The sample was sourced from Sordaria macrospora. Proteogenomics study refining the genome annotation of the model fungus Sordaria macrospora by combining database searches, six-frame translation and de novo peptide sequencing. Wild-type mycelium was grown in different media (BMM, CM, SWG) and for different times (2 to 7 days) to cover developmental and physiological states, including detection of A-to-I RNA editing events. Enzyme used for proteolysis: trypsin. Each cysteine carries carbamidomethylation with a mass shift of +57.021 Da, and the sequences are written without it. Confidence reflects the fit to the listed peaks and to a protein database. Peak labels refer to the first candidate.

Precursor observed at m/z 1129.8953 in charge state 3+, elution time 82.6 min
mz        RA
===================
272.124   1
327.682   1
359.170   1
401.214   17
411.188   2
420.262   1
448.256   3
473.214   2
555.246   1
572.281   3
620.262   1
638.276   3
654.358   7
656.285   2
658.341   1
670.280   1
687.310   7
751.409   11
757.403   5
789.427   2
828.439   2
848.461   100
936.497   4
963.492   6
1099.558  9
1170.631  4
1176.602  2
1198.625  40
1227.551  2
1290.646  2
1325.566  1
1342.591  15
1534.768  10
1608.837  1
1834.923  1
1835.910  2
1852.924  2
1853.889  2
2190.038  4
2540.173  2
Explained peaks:
- y3, 401.21
- y6, 654.36
- y6++, 327.68
- y7, 751.41
- y8, 848.46
- y9, 963.49
- y11, 1176.60
- y12, 1290.65
- y14, 1534.77
- y21, 2190.04
- b3, 272.12
- b8, 789.43
- b9, 936.50
- b10, 1099.56
- b11, 1198.63
- b18-H2O, 1835.91
- a11, 1170.63
- int(PFN), 359.17
- int(PPTD), 411.19
- int(PPPGV), 448.26
- int(PFNN), 473.21
- int(PFNNV), 572.28
- int(PFNNVD), 687.31
- int(PLHFYV), 757.40
Interpretation: GDVVAPLHFYVPPTDGSTPFNNVDPPPGVPER - 90%
Modifications: none; Elemental formula: C155H227N39O47; Precursor error: +2.0 ppm; Bonds covered: 13 of 31; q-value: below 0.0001; Species: Sordaria macrospora; Neutral mass: 3386.664 Da; Residues the ladder does not order: G1-V3, V4-H8, P12-T18, P19-F20, N22-V23, P27-V29, P30-R32